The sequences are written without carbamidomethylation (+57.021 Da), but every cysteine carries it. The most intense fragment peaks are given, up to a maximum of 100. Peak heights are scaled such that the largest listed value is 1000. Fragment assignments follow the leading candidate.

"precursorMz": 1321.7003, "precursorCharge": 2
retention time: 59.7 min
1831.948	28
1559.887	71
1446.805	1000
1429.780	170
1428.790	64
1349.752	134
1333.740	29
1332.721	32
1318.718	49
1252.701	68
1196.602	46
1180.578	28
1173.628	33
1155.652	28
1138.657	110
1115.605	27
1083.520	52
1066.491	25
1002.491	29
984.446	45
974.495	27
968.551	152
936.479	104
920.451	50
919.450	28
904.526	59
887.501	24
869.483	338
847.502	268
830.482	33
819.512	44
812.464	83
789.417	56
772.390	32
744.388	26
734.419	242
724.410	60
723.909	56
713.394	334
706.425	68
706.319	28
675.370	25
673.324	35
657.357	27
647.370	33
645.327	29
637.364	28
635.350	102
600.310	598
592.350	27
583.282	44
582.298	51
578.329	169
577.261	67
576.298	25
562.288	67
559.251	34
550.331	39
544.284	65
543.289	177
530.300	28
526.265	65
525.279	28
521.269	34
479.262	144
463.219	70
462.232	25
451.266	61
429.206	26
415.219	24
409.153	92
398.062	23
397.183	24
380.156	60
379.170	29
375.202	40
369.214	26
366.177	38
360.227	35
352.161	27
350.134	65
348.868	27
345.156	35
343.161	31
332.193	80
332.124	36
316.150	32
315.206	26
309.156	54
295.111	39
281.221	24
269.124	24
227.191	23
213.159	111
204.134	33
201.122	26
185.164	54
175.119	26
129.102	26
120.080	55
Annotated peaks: F immonium at 120.080, y1-H2O at 129.102, a2 at 185.164, y2 at 204.134, b2 at 213.159, int(PNG) at 269.124, int(FM[Oxidation]) at 295.111, int(PPN) at 309.156, int(SDL) at 316.150, int(FSD-H2O) at 332.124, y4 at 332.193, int(DLN) at 343.161, int(FSD) at 350.134, b3 at 360.227, int(PPNG) at 366.177, int(LNF) at 375.202, int(PNGAG) at 397.183, int(NFM[Oxidation]) at 409.153, y5-NH3 at 429.206, int(LFSD) at 463.219, int(PPNGI) at 479.262, y6-NH3 at 526.265, y6 at 543.289, b5 at 562.288, int(PPNGIV) at 578.329, y7-NH3 at 583.282, y7 at 600.310, b6-H2O at 657.357, b6 at 675.370, y8 at 713.394, y16²⁺ at 723.909, y16²⁺ M+1 at 724.410, b7-NH3 at 772.390, b7 at 789.417, y9 at 812.464, y10 at 869.483, b8-NH3 at 919.450, b8 at 936.479, y11 at 968.551, b9-NH3 at 1066.491, b9 at 1083.520, y13 at 1138.657, b10 at 1196.602, y14 at 1252.701, y15-NH3 at 1332.721, y15 at 1349.752, y16-NH3 at 1429.780, y16 at 1446.805, y17 at 1559.887
Candidates, best first:
1. VLFSDLNFM[Oxidation]LPPNGIVGVIGPNGAGK | 99%
PTMs: oxidation on M9; Elemental formula: C121H192N30O34S; Calculated mass: 2641.3938 Da; Share of listed intensity explained: 69%; Cleavages seen: 19 of 25; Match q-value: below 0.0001; Source protein: Energy-dependent translational throttle protein EttA (ettA, A0A246EX97); Position in protein: 348-373

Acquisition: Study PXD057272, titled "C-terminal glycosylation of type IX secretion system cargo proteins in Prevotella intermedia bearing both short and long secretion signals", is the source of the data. Origin (species): Prevotella intermedia ATCC 25611 = DSM 20706. Experimental condition: strain: ATCC 25611; medium: brain-heart infusion and tryptic soy broth with hemin, vitamin K and cysteine; time: 24 h growth. The digest was prepared with trypsin. Acquired on Orbitrap Fusion Lumos.